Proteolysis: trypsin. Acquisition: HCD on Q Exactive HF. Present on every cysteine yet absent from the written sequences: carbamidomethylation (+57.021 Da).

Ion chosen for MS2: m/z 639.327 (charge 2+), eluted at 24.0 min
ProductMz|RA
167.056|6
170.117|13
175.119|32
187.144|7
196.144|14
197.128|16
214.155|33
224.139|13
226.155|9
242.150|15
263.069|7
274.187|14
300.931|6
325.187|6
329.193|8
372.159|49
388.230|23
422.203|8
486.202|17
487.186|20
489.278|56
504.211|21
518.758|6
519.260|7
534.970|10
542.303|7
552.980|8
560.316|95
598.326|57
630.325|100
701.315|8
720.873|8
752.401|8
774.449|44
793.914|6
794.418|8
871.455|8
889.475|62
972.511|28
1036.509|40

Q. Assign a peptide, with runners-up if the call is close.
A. QLM[Oxidation]DK[hydroxyisobutyryl]ATNVR (0.90)

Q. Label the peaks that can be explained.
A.
ion	m/z
p-H2O++	630.33
y5	560.32
y7	889.48
y4	489.28
b3-NH3	372.16
y6	774.45
y8	1036.51
a2	214.16
y1	175.12
y8-CH4SO	972.51
y3	388.23
b4	504.21
b4-NH3	487.19
b4-H2O	486.20
b2	242.15
y2	274.19
b2-H2O	224.14
b5-NH3	701.32
internal-M[Oxidation]D	263.07
y8++ iso1	519.26
y5-H2O	542.30
b3-CH4SO	325.19
y8++	518.76

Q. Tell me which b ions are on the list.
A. b2 and b4.